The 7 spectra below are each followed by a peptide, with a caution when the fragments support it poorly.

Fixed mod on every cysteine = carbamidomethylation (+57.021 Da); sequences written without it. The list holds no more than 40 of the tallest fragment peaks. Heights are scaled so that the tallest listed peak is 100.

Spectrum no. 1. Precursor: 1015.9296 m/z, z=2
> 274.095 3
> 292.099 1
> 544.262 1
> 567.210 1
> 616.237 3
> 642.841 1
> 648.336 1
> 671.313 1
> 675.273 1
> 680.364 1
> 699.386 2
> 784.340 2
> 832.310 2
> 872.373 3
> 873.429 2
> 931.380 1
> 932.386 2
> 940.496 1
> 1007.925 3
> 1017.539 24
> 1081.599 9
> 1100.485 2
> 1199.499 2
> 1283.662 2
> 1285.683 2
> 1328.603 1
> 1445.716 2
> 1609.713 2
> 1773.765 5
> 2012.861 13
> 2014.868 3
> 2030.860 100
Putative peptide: EEYGHSEVVEYYCNPR
Chance of being right: 90%
Chemical formula: C88H123N23O31S
Protein match: Complement factor H (CFH, P08603)
Organism: Homo sapiens
Order not shown by the fragments: E1-Y3, G4-H5, V9-E10, Y11-R16
Interpreted peaks:
872.37  y6
1100.49  y8
1328.60  y10
1609.71  y13
616.24  b5
832.31  b7
931.38  b8
2030.86  parent

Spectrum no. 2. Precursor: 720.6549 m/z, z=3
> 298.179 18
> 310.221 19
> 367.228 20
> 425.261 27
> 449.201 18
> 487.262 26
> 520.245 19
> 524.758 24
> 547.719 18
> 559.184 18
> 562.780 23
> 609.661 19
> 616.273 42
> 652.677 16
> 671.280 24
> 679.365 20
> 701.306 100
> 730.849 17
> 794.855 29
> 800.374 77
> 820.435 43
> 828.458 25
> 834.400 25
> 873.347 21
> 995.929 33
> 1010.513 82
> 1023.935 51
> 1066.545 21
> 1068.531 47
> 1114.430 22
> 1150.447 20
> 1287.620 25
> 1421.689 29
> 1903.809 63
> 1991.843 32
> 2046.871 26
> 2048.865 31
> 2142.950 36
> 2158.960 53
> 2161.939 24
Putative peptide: IGSGPCEGDYGGPLVCEQHK
Chance of being right: 90%
Chemical formula: C90H138N26O32S2
Protein match: Hepatocyte growth factor (HGF, P14210)
Organism: Homo sapiens
Order not shown by the fragments: G2-C6, G8-D9, P13-L14, V15-K20
Interpreted peaks:
800.37  y6
1010.51  y8
562.78  y10 2+
1287.62  y11
794.86  y14 2+
2046.87  y19
1023.94  y19 2+
701.31  b7
873.35  b9
1150.45  b12
559.18  PCEGD internal

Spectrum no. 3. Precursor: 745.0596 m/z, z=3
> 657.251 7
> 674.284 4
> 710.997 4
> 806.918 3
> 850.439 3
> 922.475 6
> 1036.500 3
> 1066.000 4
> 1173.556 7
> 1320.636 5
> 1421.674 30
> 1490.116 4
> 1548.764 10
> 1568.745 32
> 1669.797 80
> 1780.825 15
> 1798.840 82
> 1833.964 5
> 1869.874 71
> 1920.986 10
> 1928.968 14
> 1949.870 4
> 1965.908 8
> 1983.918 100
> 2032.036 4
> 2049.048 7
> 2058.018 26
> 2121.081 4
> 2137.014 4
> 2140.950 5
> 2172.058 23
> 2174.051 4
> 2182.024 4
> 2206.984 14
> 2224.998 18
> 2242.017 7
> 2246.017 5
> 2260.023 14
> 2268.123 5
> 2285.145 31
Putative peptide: LAQSEYQLLADIIPEHHQK
Chance of being right: 60%
Other contenders: none of these (40%)
Interpreted peaks:
1833.96  y15
1920.99  y16
2049.05  y17
2032.04  y17-NH3

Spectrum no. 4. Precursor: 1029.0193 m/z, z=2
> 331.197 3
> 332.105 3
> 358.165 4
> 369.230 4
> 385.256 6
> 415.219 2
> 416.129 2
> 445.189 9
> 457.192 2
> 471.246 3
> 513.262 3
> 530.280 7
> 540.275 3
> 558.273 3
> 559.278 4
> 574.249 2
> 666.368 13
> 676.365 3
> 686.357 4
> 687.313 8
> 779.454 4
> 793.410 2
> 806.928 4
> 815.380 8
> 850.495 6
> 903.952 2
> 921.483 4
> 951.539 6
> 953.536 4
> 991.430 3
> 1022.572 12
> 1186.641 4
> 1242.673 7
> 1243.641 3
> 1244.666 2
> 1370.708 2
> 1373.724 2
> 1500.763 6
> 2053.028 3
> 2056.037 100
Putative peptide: SEDLLEQGYATALSGHPLR
Chance of being right: 99%
Chemical formula: C89H141N25O31
Protein match: Stabilin-1 (STAB1, Q9NY15)
Organism: Homo sapiens
Order not shown by the fragments: S1-D3, G8-Y9, S14-H16, P17-R19
Interpreted peaks:
385.26  y3
666.37  y6
779.45  y7
850.50  y8
951.54  y9
1022.57  y10
1242.67  y12
1370.71  y13
806.93  y15 2+
332.11  b3
445.19  b4
558.27  b5
687.31  b6
815.38  b7
540.28  b5-H2O
530.28  a5
471.25  EDLL internal

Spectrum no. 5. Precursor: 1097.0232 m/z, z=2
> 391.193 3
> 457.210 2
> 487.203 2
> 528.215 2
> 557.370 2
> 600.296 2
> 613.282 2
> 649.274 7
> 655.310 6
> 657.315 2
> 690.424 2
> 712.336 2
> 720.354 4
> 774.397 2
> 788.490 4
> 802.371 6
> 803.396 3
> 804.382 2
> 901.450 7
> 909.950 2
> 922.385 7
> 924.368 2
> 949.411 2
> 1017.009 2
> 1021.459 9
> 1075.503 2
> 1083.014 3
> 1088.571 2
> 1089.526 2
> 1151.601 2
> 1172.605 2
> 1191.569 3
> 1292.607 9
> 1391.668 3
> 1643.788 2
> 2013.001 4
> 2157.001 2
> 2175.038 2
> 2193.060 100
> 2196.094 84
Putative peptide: FKDTYFVTGIVSWGEGCAR
Chance of being right: 90%
Chemical formula: C100H145N25O29S
Protein match: Coagulation factor X (F10, P00742)
Organism: Homo sapiens
Order not shown by the fragments: F1-D3, T4-Y5, G9-I10, S12-W13, G14-R19
Interpreted peaks:
649.27  y6
922.39  y8
1021.46  y9
1191.57  y11
1292.61  y12
1391.67  y13
391.19  b3
655.31  b5
802.37  b6
901.45  b7
1172.61  b10
2193.06  parent

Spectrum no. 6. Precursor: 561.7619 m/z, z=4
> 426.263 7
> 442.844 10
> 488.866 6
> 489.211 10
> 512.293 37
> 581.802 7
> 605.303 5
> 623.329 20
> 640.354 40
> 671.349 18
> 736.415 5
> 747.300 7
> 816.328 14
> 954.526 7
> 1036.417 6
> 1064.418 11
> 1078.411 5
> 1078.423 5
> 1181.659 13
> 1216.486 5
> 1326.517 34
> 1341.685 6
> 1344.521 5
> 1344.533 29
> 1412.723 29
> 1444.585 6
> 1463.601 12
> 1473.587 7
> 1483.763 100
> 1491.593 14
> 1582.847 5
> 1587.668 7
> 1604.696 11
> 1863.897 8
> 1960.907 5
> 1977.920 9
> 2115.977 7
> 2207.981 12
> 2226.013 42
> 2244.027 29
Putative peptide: EHDYRDEHFDFIQSHIR
Chance of being right: 90%
Chemical formula: C99H138N30O31
Protein match: Cytoplasmic dynein 1 light intermediate chain 1 (DYNC1LI1, Q9Y6G9)
Organism: Homo sapiens
Order not shown by the fragments: E1-H2, D3-D6, E7-H8, F9-D10, S14-R17
Interpreted peaks:
512.29  y4
640.35  y5
581.80  y9 2+
1977.92  y15
816.33  b6
1344.52  b10
1491.59  b11
623.33  y5-NH3
736.42  y6-NH3
1960.91  y15-NH3
1064.42  b8-H2O
1326.52  b10-H2O
1473.59  b11-H2O
1463.60  a11
2244.03  parent

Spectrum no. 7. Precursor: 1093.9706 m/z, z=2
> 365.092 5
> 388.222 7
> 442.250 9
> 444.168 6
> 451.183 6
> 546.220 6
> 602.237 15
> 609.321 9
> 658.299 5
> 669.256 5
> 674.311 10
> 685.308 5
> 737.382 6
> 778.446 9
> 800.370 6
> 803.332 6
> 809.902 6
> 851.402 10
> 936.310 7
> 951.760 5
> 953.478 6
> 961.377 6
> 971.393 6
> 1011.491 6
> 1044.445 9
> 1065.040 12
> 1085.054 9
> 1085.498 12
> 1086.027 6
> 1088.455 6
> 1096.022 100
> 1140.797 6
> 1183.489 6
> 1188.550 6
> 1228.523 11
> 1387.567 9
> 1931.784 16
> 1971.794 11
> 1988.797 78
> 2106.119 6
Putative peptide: VVGPCWTCGCGTDTNFEVK
Chance of being right: 90%
Chemical formula: C92H139N25O31S3
Protein match: Phospholipid scramblase 3 (PLSCR3, Q9NRY6)
Organism: Homo sapiens
Order not shown by the fragments: P4-T7, C8-D13, T14-K19
Interpreted peaks:
737.38  y6
1387.57  y12
1931.78  y16
1988.80  y17
1044.45  y18 2+
800.37  b7
1971.79  y17-NH3
444.17  PCW internal

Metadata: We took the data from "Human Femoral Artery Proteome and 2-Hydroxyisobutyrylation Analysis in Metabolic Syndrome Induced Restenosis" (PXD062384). Species: Homo sapiens. Protease for the digest: trypsin. Which instrument? timsTOF Pro. Charge deconvolution was applied to those fragments whose charge was readable.